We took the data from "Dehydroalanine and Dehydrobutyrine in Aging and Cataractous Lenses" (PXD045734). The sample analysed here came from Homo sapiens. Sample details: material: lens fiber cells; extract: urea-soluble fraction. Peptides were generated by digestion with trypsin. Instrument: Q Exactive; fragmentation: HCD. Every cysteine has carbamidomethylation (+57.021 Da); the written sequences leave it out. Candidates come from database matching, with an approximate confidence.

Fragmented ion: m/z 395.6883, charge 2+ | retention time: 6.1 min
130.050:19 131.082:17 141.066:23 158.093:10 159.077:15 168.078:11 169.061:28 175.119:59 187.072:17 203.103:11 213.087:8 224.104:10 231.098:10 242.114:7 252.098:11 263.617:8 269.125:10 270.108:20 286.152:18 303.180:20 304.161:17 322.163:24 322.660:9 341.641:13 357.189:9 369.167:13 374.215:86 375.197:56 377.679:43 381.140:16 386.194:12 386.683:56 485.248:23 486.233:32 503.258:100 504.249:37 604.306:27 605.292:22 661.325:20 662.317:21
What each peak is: 175.119: y1 +R | 303.180: y2 +Q | 374.215: y3 +A | 503.258: y4 +E | 604.306: y5 +T | 661.325: y6 +G | 187.072: b2 +Q(deam)G | 158.093: y1-NH3 | 286.152: y2-NH3 | 357.189: y3-NH3 | 485.248: y4-H2O | 486.233: y4-NH3 | 322.163: y6-H2O(2+) | 169.061: b2-H2O | 270.108: b3-H2O | 159.077: a2 | 386.683: p-H2O(2+) | 203.103: internal TE-CO | 213.087: internal TE-H2O | 231.098: internal TE
Matches:
1. Q(deam)GTEAQR, confident
Calculated mass: 789.3617 Da; Error: +0.4 ppm; Bonds covered: 6 of 6; From protein: Filensin (BFSP1, Q12934); Location: 112-118; Observed mass: 789.362 Da